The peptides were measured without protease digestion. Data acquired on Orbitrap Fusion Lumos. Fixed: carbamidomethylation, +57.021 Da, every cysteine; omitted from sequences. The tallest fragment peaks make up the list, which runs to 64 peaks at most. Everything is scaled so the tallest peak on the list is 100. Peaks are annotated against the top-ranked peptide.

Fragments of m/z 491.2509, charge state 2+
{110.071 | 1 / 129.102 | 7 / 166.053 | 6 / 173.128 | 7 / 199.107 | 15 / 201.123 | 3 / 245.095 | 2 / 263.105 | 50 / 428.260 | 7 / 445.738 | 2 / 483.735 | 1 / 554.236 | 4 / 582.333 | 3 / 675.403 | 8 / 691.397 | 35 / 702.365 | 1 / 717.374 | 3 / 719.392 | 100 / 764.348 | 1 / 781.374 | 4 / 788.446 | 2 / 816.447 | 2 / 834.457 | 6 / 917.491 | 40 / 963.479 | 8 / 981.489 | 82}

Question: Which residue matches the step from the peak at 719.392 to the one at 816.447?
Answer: Observed difference: 97.055. Matching residue: proline (P). Residue mass: 97.053.

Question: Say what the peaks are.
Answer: 110.071 is immonium H, 166.053 is y1, 173.128 is a2, 199.107 is y2-CH4SO, 201.123 is b2, 245.095 is y2-H2O, 263.105 is y2, 428.260 is b4, 554.236 is y5, 582.333 is b6, 691.397 is a7, 702.365 is b7-NH3, 717.374 is y7-CH4SO, 719.392 is b7, 764.348 is y7-NH3, 781.374 is y7, 788.446 is a8, 816.447 is b8, 981.489 is parent

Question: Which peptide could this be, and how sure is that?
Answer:
  SLARPGHPM[+15.9949], probability 99%

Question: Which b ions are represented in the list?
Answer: b2, b4, b6, b7 and b8.

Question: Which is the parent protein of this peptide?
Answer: Nardilysin (NRDC, O43847, Homo sapiens), residues 332 to 340.

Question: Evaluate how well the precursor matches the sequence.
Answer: That is an error of +1.1 ppm, since the calculated m/z is 491.2504.